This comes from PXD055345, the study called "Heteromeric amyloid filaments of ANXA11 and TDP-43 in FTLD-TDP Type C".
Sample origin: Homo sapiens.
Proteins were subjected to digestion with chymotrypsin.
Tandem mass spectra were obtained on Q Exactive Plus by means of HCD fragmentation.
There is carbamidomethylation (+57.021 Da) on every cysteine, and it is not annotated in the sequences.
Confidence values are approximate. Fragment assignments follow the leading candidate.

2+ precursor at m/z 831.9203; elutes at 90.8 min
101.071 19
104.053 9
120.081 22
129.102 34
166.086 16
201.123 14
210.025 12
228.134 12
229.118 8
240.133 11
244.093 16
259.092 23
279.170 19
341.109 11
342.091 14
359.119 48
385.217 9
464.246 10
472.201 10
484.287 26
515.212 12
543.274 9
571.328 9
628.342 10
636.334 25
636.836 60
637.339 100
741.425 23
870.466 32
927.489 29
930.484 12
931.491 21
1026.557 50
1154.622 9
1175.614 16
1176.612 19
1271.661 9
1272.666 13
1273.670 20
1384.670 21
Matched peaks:
* 166.086 = y1 +F
* 279.170 = y2 +L
* 385.217 = b3 +KQQ
* 484.287 = b4 +V
* 628.342 = b6 +SG
* 741.425 = b7 +L
* 870.466 = b8 +E
* 927.489 = b9 +G
* 464.246 = b9^2+
* 1026.557 = b10 +V
* 1154.622 = b11 +Q
* 1384.670 = b13 +DD
* 240.133 = b2-NH3
* 359.119 = internal QDD
* 472.201 = internal QDDL
* 101.071 = imm Q
* 120.081 = imm F
Top candidate: KQQVSGLEGVQDDLF 0.99
PTMs: none; Calculated monoisotopic mass: 1661.8261 Da; Precursor mass error: -0.0 ppm; Protein: Ubiquitin-like protein ISG15 (ISG15, P05161); Protein's organism: Homo sapiens; Residues the ladder does not order: K1-Q3, S5-G6